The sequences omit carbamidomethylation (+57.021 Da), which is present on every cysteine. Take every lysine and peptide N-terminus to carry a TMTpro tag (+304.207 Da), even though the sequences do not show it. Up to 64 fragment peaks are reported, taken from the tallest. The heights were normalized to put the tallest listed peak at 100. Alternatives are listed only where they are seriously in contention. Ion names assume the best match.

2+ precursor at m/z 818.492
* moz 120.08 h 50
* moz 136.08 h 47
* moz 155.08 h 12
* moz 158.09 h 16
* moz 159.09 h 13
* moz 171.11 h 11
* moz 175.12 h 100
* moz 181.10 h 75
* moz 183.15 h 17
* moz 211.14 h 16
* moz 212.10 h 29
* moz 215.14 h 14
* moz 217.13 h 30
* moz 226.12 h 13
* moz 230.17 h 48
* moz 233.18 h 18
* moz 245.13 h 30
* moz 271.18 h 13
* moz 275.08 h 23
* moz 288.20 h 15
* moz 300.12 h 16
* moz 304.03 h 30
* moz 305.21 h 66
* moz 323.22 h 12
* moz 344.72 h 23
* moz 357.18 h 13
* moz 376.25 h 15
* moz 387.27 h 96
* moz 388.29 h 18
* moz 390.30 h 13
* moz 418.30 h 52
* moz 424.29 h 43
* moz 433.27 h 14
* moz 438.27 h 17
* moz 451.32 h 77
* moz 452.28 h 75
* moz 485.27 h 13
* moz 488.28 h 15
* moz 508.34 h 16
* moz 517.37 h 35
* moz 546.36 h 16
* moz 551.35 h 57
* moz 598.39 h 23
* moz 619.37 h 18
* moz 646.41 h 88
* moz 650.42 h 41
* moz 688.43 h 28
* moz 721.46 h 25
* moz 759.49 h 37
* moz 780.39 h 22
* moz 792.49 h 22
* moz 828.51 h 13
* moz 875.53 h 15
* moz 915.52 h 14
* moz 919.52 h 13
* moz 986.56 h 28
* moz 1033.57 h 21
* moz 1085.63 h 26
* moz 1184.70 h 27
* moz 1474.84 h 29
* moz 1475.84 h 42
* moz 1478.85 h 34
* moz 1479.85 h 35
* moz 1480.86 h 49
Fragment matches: 175.12 [y1] | 387.27 [y3] | 452.28 [b1] | 305.21 [cleaved tag] | 551.35 [b2] | 120.08 [imm. F] | 424.29 [a1] | 650.42 [b3] | 986.56 [y9] | 1184.70 [y11] | 1085.63 [y10] | 721.46 [b4] | 792.49 [b5] | 158.09 [y1-NH3] | 288.20 [y2] | 875.53 [b6-H2O] | 915.52 [y8] | 271.18 [y2-NH3] | 485.27 [y4-NH3] | 357.18 [LQD internal]
Call: FVVAATLQDVIR
Conf.: 99%
PTMs: only the fixed ones
Formula: C69[13C]7H127N17[15N]2O20
Theoretical neutral mass: 1634.9680 Da
Cleavages seen: 8 of 11
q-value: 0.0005
From protein: Glycogen phosphorylase, liver form (Pygl, P09811)
Taxon: Rattus norvegicus
Measured neutral mass: 1634.969 Da
Cleavage: one end was not made by the enzyme
Residues whose order the peaks leave open: T6-D9

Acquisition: The sample comes from Rattus norvegicus. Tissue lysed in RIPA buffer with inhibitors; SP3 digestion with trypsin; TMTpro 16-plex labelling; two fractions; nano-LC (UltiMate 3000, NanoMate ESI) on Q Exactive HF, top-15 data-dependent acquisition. Conditions of this sample: strain: Wistar (RjHan:WI), male; material: liver; fraction: 1. Proteolysis: trypsin. MS instrument: Q Exactive HF | fragmentation: HCD.